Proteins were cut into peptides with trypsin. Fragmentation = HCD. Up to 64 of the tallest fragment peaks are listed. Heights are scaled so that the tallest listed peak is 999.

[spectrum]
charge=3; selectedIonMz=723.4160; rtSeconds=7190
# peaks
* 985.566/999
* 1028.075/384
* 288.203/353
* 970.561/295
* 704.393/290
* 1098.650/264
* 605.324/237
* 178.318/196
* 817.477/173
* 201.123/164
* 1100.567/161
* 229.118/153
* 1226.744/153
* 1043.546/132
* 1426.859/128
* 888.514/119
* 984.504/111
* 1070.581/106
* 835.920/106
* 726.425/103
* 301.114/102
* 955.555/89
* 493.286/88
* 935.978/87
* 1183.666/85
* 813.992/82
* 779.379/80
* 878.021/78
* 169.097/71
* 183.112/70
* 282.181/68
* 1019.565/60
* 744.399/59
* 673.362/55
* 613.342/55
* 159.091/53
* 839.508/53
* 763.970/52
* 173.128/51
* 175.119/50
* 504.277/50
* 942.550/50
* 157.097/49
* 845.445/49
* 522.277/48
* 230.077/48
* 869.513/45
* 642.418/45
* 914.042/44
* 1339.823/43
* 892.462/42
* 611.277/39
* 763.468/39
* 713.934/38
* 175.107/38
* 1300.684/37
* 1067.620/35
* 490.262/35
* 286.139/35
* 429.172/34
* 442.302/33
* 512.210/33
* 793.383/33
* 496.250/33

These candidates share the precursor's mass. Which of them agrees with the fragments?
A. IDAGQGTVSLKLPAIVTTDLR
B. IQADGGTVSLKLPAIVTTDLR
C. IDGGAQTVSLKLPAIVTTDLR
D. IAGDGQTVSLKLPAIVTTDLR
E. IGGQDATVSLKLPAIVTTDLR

C - IDGGAQTVSLKLPAIVTTDLR. For the b and y ions, the match counts are 21 for A, 19 for B, 23 for C, 20 for D and 19 for E.

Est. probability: 99%
Peak labels: {"internal PA": 169.097, "y1": 175.119, "a2": 201.123, "b2": 229.118, "internal DGG": 230.077, "internal LPA": 282.181, "b3": 286.139, "y2": 288.203, "internal DGGA": 301.114, "internal SLKL": 442.302, "y9(2+)": 493.286, "y4": 504.277, "y5": 605.324, "y6": 704.393, "y13(2+)": 713.934, "y14(2+)": 763.468, "y14(2+) 13C": 763.970, "y15(2+)": 813.992, "y7": 817.477, "y16-NH3(2+)": 869.513, "y16(2+)": 878.021, "y8": 888.514, "y19(2+)": 970.561, "y9": 985.566, "y20-NH3(2+)": 1019.565, "y20(2+)": 1028.075, "b11": 1070.581, "y10": 1098.650, "b12": 1183.666, "y11": 1226.744, "y12": 1339.823, "y13": 1426.859}